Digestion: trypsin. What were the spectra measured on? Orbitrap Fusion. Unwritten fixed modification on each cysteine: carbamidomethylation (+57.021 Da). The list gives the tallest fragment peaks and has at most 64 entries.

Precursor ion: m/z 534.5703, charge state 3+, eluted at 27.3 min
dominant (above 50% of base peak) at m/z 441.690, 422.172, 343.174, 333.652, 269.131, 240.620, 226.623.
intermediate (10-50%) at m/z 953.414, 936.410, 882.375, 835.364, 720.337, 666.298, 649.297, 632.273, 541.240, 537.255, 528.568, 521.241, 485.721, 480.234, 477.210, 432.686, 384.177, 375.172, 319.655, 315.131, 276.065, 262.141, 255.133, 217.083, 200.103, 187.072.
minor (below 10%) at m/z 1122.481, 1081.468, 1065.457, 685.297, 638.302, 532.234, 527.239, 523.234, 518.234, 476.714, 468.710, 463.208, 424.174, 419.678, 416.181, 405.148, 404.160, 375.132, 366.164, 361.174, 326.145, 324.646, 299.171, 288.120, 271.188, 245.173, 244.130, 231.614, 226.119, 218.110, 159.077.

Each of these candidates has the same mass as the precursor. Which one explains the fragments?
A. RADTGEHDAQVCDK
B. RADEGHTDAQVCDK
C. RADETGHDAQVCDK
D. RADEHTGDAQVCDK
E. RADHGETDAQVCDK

Option E, RADHGETDAQVCDK. Matched fragment ions of the b and y series: 14 for A, 18 for B, 14 for C, 14 for D and 24 for E.

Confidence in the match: 99%
Marked peaks: 159.077 (internal AD-CO) | 187.072 (internal AD) | 200.103 (internal AQ) | 217.083 (internal TD) | 231.614 (b4-H2O²⁺) | 240.620 (b4²⁺) | 244.130 (y2-H2O) | 262.141 (y2) | 269.131 (b5²⁺) | 276.065 (internal CD) | 288.120 (internal GET) | 299.171 (internal AQV) | 315.131 (internal DAQ) | 324.646 (b6-H2O²⁺) | 326.145 (b3-NH3) | 333.652 (b6²⁺) | 343.174 (b3) | 375.132 (internal VCD) | 375.172 (b7-H2O²⁺) | 384.177 (b7²⁺) | 404.160 (y3-H2O) | 405.148 (y3-NH3) | 416.181 (internal TDAQ) | 422.172 (y3) | 432.686 (b8-H2O²⁺) | 441.690 (b8²⁺) | 463.208 (b4-NH3) | 468.710 (y8²⁺) | 477.210 (b9²⁺) | 480.234 (b4) | 521.241 (y4) | 528.568 (p-H2O³⁺) | 532.234 (b10-H2O²⁺) | 537.255 (b5) | 541.240 (b10²⁺) | 632.273 (y5-NH3) | 638.302 (a6) | 649.297 (y5) | 666.298 (b6) | 720.337 (y6) | 835.364 (y7) | 882.375 (b8) | 936.410 (y8) | 953.414 (b9) | 1065.457 (y9) | 1081.468 (b10) | 1122.481 (y10)